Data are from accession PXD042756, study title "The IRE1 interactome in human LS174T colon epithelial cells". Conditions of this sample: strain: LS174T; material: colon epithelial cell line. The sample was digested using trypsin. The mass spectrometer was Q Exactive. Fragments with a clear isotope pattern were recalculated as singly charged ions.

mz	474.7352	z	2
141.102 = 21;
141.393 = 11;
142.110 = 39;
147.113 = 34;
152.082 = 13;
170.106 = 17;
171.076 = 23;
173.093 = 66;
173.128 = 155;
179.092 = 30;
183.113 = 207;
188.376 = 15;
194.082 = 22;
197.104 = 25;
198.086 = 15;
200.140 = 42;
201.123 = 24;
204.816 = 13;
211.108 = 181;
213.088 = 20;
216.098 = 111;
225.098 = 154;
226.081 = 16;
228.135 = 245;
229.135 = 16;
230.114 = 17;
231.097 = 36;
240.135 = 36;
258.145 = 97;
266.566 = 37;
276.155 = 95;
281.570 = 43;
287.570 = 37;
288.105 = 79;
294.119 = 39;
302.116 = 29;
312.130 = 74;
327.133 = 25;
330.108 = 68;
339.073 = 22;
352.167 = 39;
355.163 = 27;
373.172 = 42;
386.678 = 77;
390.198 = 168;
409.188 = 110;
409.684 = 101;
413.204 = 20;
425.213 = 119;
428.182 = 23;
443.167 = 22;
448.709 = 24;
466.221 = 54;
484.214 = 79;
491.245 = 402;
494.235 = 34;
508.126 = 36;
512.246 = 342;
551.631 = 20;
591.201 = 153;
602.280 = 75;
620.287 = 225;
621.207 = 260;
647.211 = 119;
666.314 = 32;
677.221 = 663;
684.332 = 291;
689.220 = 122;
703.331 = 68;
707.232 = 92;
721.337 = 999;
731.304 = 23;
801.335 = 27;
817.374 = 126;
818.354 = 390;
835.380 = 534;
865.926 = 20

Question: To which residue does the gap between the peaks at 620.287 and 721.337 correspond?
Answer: The gap is 101.050, which matches threonine (T), residue mass 101.048.

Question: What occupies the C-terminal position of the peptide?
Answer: Lysine (K)

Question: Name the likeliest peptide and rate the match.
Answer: LNTETNEK (99%)

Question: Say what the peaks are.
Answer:
147.113 y_1+
276.155 y_2+
390.198 y_3+
491.245 y_4+
620.287 y_5+
721.337 y_6+
835.380 y_7+
228.135 b_2+
258.145 y_2-H2O+
373.172 y_3-NH3+
602.280 y_5-H2O+
703.331 y_6-H2O+
352.167 y_6-H2O++
817.374 y_7-H2O+
818.354 y_7-NH3+
409.188 y_7-H2O++
409.684 y_7-NH3++
211.108 b_2-NH3+
200.140 a_2+
466.221 precursor-NH3++
198.086 internal NT-H2O
213.088 internal TE-H2O
216.098 internal NT
231.097 internal TE

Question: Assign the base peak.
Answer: At m/z 721.337 the ion is y_6+, which denotes the last 6 residues (TETNEK), charge 1+.